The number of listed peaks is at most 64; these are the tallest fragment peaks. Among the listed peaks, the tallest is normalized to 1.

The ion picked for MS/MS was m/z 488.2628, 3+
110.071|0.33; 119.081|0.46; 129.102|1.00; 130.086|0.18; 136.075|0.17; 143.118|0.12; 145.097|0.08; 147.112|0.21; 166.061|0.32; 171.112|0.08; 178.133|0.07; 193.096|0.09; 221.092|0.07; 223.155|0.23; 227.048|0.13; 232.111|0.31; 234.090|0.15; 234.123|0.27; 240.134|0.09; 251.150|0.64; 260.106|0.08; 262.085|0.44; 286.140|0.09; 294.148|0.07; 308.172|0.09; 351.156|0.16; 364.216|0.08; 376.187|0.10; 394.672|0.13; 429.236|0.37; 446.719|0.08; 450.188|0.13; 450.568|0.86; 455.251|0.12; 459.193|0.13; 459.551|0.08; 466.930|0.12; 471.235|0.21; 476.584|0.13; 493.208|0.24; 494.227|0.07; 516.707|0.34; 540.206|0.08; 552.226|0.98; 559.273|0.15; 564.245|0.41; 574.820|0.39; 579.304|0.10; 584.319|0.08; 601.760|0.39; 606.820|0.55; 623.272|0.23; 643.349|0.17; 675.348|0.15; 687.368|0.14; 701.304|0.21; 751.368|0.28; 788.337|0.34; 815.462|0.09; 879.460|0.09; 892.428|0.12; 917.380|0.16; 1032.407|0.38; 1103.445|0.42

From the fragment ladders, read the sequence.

Since the precursor at m/z 488.2628 has charge 3+, its neutral mass is 1461.767 Da.

The y-ion series, read from the C-terminus, with a start of 19.018 (water plus a proton):
y1 147.112: +128.094 = K
y2 294.148: +147.036 = M(+15.99)
y4 494.227: +200.079 = a gap, perhaps A + E
y5 623.272: +129.045 = E
y6 751.368: +128.096 = K
y7 879.460: +128.092 = K
Delta (MH+ - last y): 583.31 = residues not identified by this step

b ladder, starting at 1.007 for a proton, read from the N-terminus:
b2 251.150: +250.143 = a gap, perhaps H + L/I
b3 308.172: +57.022 = G
b4 471.235: +163.063 = Y
b5 584.319: +113.084 = L/I

Partial sequence: {250.143}GYLKKE{200.079}M(+15.99)K. Any L could be I.

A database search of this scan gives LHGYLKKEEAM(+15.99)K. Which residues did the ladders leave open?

The gap of 250.143 is LH, calculated 250.143.
The gap of 200.079 is EA, calculated 200.080.
Whole peptide: calculated 1461.765 Da, measured 1461.767.

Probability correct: 0.99
Ion assignments: imm. H 110.071, y(1)-H2O 129.102, y(1)-NH3 130.086, imm. Y 136.075, y(1) 147.112, a(2) 223.155, b(2) 251.150, y(2) 294.148, b(3) 308.172, y(6)²⁺ 376.187, y(11)³⁺ 450.568, parent-CH4SO³⁺ 466.930, b(4) 471.235, y(4) 494.227, y(5)-CH4SO 559.273, y(10)-CH4SO²⁺ 574.820, b(5) 584.319, y(10)²⁺ 606.820, y(5) 623.272, y(11)-CH4SO²⁺ 643.349, y(11)²⁺ 675.348, y(6)-CH4SO 687.368, y(6) 751.368, y(7)-CH4SO 815.462, y(7) 879.460